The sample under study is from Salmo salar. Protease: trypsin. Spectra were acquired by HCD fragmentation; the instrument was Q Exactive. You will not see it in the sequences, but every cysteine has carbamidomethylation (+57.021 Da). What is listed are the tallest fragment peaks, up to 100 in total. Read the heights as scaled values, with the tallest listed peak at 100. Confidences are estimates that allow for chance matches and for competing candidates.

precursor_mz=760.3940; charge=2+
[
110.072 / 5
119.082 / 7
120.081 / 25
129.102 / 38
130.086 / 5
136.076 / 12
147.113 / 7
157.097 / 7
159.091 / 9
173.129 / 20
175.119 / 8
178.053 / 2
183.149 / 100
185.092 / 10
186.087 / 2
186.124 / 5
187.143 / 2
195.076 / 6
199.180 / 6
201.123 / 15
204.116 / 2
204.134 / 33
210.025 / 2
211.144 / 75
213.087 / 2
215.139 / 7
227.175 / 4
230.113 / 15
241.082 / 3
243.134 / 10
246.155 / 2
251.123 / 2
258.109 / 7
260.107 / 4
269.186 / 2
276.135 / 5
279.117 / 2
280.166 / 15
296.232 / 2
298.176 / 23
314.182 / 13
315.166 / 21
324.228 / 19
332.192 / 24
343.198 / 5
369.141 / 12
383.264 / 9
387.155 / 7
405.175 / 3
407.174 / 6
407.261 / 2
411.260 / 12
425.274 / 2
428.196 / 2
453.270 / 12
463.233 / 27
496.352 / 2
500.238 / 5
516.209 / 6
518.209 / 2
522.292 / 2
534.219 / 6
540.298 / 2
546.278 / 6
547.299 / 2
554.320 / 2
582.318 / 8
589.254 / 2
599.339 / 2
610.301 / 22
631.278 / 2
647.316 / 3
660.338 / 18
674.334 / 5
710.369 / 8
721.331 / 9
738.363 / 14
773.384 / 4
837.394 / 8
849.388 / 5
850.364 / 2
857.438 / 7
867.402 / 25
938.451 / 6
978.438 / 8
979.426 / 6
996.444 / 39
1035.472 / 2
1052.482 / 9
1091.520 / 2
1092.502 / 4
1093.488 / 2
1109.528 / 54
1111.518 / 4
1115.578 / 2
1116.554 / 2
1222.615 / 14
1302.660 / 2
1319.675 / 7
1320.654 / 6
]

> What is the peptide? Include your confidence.
1. ISPLLEEQFMQGK	99%

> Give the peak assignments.
120.081 F immonium
129.102 y1-18
130.086 y1-17
147.113 y1
157.097 SP-28 internal
173.129 a2
183.149 PL-28 internal
185.092 SP internal
186.087 QG internal
186.124 y2-18
199.180 LL-28 internal
201.123 b2
204.134 y2
211.144 PL internal
215.139 LE-28 internal
227.175 LL internal
230.113 EQ-28 internal
243.134 LE internal
251.123 FM-28 internal
258.109 EQ internal
260.107 MQ internal
276.135 QF internal
279.117 FM internal
280.166 b3-18
298.176 b3
314.182 y3-18
315.166 y3-17
324.228 PLL internal
332.192 y3
383.264 a4
405.175 EQF internal
407.174 QFM internal
411.260 b4
453.270 PLLE internal
463.233 y4
500.238 LEEQ internal
534.219 EEQF internal
610.301 y5
660.338 y11^2
710.369 PLLEEQ internal
721.331 y6-17
738.363 y6
849.388 y7-18
867.402 y7
978.438 y8-18
979.426 y8-17
996.444 y8
1091.520 y9-18
1092.502 y9-17
1109.528 y9
1222.615 y10
1319.675 y11

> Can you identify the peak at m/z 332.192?
m/z 332.192: y3, the last 3 residues (QGK), charge 1+.

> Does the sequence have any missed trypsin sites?
Zero missed sites.

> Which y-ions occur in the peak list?
y1, y2, y3, y4, y5, y6, y7, y8, y9, y10 and y11.

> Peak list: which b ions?
b2, b3 and b4.